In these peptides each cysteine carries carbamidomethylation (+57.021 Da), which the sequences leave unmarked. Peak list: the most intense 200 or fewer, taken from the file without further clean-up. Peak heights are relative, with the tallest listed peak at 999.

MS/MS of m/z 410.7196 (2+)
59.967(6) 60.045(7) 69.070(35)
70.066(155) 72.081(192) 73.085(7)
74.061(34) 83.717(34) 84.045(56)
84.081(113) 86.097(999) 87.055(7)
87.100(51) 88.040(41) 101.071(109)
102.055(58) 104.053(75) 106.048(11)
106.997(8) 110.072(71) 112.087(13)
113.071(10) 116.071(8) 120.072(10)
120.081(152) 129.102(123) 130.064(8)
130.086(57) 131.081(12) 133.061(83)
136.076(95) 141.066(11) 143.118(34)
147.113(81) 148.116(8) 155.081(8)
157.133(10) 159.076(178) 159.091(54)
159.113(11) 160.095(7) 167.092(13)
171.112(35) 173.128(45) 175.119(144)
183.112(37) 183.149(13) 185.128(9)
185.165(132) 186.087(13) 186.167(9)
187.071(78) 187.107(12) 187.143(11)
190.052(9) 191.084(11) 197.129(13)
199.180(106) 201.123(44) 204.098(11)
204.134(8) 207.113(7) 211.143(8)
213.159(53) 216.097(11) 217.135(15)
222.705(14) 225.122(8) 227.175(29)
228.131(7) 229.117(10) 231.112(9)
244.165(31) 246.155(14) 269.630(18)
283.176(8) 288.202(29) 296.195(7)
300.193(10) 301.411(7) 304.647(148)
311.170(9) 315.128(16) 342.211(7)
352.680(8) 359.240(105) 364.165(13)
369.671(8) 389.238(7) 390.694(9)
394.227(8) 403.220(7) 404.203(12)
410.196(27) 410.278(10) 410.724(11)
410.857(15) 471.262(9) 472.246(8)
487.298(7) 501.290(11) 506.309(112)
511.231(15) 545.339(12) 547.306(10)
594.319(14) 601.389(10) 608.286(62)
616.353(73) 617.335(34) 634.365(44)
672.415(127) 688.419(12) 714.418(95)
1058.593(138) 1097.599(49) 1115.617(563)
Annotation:
175.119  y1
288.202  y2
359.240  y3
506.309  y4
634.365  y5
187.071  b2
315.128  b3
342.211  y3-NH3
617.335  y5-NH3
88.040  a1
159.076  a2
84.045  immonium Q-NH3
86.097  immonium L/I
101.071  immonium Q
112.087  immonium R-NH3
120.081  immonium F
87.100  immonium L/I 13C
Candidate: DAQFALR
Match probability: 95%
Other possibilities: none in contention
PTMs: none; Formula: C36H57N11O11; Mass error: +0.9 ppm; Intensity explained: 37%; Backbone bonds with an ion: 5 of 6

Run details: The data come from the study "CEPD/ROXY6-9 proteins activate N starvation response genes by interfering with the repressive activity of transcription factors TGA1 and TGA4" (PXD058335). Sample origin: Arabidopsis thaliana. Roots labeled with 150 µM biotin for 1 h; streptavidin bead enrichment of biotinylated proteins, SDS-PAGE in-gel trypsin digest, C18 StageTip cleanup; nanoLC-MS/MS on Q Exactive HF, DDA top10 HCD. The sample: strain: Col-0; material: root; treatment: biotin 150 µM, 1 h; extract: streptavidin pull-down of biotinylated proteins. Digestion: trypsin. Spectra were acquired on Q Exactive HF. Fragments with a clear isotope pattern were recalculated as singly charged ions.